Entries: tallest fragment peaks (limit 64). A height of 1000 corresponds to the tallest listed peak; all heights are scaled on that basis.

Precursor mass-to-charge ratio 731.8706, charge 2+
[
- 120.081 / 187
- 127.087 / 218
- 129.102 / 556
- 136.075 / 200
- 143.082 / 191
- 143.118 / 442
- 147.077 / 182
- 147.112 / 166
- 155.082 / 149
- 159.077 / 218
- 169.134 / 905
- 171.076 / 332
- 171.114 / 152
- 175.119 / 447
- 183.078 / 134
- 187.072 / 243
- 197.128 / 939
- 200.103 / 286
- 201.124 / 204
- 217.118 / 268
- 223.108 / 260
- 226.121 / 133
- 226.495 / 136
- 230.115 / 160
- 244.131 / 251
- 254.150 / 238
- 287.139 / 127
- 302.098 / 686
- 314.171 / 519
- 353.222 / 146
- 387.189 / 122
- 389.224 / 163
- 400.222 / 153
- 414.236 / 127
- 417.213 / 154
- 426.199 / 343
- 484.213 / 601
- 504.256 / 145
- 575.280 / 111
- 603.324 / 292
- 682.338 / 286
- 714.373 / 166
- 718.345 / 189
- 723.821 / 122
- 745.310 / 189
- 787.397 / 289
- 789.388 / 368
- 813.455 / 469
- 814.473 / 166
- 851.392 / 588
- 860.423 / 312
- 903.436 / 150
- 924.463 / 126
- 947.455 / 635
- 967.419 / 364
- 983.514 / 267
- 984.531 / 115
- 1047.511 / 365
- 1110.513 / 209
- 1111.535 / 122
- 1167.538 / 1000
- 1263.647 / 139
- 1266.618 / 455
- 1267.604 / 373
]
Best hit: VPVGYSAADVSQNR
P(correct): 0.99
Formula: C62H99N19O22; Mass error: +3.7 ppm; Matched intensity: 38%; Source protein: 1,3-beta-glucanosyltransferase (GAS5, A0ABP0E1Z6); Protein positions: 201-214; Neutral mass: 1461.727 Da; Order not shown by the fragments: Q12-N13
Matched peaks: {"y1": 175.119, "y3": 417.213, "y4": 504.256, "y6": 718.345, "y7": 789.388, "y9": 947.455, "y10": 1110.513, "y11": 1167.538, "y12": 1266.618, "y13++": 682.338, "b2": 197.128, "b4": 353.222, "b6": 603.324, "b9": 860.423, "a2": 169.134, "internal SAA": 230.115, "internal PVG": 254.150, "internal PVGYSA": 575.280, "Y immonium": 136.075}

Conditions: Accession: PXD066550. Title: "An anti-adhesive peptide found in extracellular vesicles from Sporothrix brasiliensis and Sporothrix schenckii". Sampled organism(s): Sporothrix sp. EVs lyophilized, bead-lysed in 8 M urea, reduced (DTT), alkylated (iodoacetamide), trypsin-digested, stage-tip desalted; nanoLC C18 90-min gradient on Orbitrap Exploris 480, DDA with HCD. Protein cleavage by trypsin. For these measurements the instrument was Orbitrap Exploris 480 and fragmentation was done by HCD.